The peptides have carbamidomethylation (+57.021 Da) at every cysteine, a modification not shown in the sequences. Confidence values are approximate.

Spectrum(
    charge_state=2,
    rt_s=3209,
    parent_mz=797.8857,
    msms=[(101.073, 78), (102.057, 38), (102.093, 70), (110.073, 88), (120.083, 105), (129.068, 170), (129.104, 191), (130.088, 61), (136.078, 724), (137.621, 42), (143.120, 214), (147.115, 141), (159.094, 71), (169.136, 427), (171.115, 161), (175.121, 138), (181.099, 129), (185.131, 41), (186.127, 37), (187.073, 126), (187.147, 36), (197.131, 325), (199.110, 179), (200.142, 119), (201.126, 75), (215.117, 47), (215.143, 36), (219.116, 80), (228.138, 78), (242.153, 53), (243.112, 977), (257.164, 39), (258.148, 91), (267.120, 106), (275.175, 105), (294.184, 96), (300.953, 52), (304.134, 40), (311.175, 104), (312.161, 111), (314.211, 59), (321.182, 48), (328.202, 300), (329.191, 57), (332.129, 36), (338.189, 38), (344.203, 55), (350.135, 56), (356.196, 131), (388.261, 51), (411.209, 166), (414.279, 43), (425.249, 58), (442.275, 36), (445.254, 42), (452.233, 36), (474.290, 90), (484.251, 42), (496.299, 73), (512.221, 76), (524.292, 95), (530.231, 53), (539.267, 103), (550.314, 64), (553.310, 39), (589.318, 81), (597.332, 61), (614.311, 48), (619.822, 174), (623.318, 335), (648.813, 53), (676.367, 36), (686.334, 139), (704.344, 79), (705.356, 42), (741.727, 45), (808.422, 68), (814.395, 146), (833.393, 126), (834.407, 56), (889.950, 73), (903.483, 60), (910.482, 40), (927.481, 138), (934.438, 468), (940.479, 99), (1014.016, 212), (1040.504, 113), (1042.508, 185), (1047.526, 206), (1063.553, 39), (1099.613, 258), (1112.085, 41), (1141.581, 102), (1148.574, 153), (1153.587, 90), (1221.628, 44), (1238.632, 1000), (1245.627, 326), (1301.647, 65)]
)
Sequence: EGYPTITEDDLWR
Chance of being right: 99%
Calculated mass: 1593.7311 Da; Matched intensity: 26%; Bonds covered: 10 of 12; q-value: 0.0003; Source protein: Post-transcriptional regulator (RAK27_06365, A0AAW9K083); Position in protein: 26-38; Taxon: Carnobacterium maltaromaticum; Stretches of unproven order: E1-G2, L11-W12
Explained peaks: 102.06: a1 | 136.08: Imm-Y | 159.09: Imm-W | 175.12: y1 | 187.07: b2 | 332.13: b3-H2O | 350.14: b3 | 474.29: y3 | 530.23: b5-H2O | 589.32: y4 | 614.31: y10-H2O^2 | 623.32: y10^2 | 686.33: y5-H2O | 704.34: y5 | 833.39: y6 | 934.44: y7 | 1047.53: y8 | 1148.57: y9 | 1245.63: y10
Another precursor seems to contribute: GANLPVDLQFSNYR [z=2] - 129.07: b2 | 243.11: b3 | 338.19: y2 | 356.20: b4 | 452.23: y3 | 539.27: y4 | 814.40: y6 | 927.48: y7 | 1042.51: y8 | 1141.58: y9 | 1238.63: y10

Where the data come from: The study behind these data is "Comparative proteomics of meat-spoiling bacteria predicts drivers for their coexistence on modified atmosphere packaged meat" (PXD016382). Conditions of this sample: material: bacterial cells; medium: meat simulation medium; time: exponential growth phase. Protein digestion was performed with trypsin. Fragmentation by HCD; spectra measured on Q Exactive HF-X.